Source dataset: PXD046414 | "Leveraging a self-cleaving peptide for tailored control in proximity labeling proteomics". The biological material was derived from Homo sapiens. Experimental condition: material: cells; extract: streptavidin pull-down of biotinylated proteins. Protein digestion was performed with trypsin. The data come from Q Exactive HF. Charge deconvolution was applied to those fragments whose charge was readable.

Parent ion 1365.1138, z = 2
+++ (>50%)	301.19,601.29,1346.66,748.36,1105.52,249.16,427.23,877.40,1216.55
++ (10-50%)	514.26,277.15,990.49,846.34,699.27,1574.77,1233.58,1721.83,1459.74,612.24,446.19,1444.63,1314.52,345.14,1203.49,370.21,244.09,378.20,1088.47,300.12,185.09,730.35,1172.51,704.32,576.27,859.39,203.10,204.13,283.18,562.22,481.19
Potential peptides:
  LYTTDQSTFDILQDLEFSSGS[Phospho]PGK	0.99
Modifications: phosphorylation on S21; Mass error: -1.0 ppm; Share of listed intensity explained: 92%; Source protein: Glucocorticoid receptor (NR3C1, P04150); Residues: 183-206; Organism: Homo sapiens; Order not shown by the fragments: L1-Y2, T4-D10, L12-Q13, L15-E16, S19-S21, G23-K24
Ion assignments: 204.13 = y2; 301.19 = y3; 612.24 = y6; 699.27 = y7; 846.34 = y8; 1088.47 = y10; 1203.49 = y11; 1444.63 = y13; 277.15 = b2; 378.20 = b3; 1172.51 = b10; 283.18 = y3-H2O; 370.21 = y4-H3PO4; 427.23 = y5-H3PO4; 514.26 = y6-H3PO4; 601.29 = y7-H3PO4; 748.36 = y8-H3PO4; 877.40 = y9-H3PO4; 990.49 = y10-H3PO4; 1105.52 = y11-H3PO4; 1233.58 = y12-H3PO4; 1314.52 = y12-NH3; 1346.66 = y13-H3PO4; 1459.74 = y14-H3PO4; 1574.77 = y15-H3PO4; 1721.83 = y16-H3PO4; 576.27 = b5-H2O; 704.32 = b6-H2O; 249.16 = a2; 185.09 = int TT-H2O; 203.10 = int TT; 244.09 = int DQ; 345.14 = int TDQ; 446.19 = int TTDQ; 481.19 = int YTTD